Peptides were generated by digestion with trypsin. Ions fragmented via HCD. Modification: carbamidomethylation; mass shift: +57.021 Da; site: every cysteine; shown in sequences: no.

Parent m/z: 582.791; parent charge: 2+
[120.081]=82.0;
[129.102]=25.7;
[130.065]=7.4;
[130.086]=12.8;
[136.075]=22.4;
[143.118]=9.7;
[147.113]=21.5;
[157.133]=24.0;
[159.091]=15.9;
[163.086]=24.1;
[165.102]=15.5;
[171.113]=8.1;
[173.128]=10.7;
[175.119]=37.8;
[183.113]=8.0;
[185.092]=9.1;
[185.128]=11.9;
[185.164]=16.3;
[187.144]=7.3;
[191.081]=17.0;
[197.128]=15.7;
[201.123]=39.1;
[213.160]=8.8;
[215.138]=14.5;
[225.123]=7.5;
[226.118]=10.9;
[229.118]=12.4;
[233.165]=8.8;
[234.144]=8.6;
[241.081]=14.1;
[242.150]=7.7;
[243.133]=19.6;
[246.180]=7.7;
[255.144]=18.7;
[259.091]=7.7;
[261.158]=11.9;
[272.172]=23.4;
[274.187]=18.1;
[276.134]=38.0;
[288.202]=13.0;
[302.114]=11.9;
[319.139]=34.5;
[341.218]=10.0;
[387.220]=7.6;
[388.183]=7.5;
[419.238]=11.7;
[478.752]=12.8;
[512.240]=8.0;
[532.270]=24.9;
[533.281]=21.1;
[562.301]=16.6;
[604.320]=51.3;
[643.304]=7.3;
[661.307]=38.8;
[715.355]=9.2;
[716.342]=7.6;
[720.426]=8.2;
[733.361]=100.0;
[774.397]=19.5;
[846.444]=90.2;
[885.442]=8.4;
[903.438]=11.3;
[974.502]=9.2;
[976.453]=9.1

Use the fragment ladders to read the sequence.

Since the precursor at m/z 582.791 has charge 2+, its neutral mass is 1163.567 Da.

The y ladder begins at 19.018 (water plus a proton) and is read from the C-terminus:
y1 175.119: +156.101 = R
y2 272.172: +97.053 = P
y3 419.238: +147.066 = F
y4 533.281: +114.043 = N
y5 604.320: +71.039 = A
y6 733.361: +129.041 = E
y7 846.444: +113.083 = L/I
y8 974.502: +128.058 = Q
Between the last y ion and the whole peptide (MH+): 190.07 = F with the terminal +43.01

The b-ion series, read from the N-terminus, with a start of 1.007 (one proton):
b1 191.081: +190.074 = F with the terminal +43.01
b2 319.139: +128.058 = Q

The peptide comes out as (carb)-FQIEANFPR, calculated mass 1163.572 Da. Note that the steps do not separate L from I.

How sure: confident
Interpreted peaks: 175.12 (y1) | 272.17 (y2) | 419.24 (y3) | 533.28 (y4) | 604.32 (y5) | 733.36 (y6) | 846.44 (y7) | 974.50 (y8) | 191.08 (b1) | 319.14 (b2) | 255.14 (y2-NH3) | 715.36 (y6-H2O) | 478.75 (y8-H2O++) | 302.11 (b2-NH3) | 163.09 (a1) | 215.14 (internal-IE-CO) | 225.12 (internal-IE-H2O) | 242.15 (internal-QI) | 243.13 (internal-IE) | 120.08 (immonium F)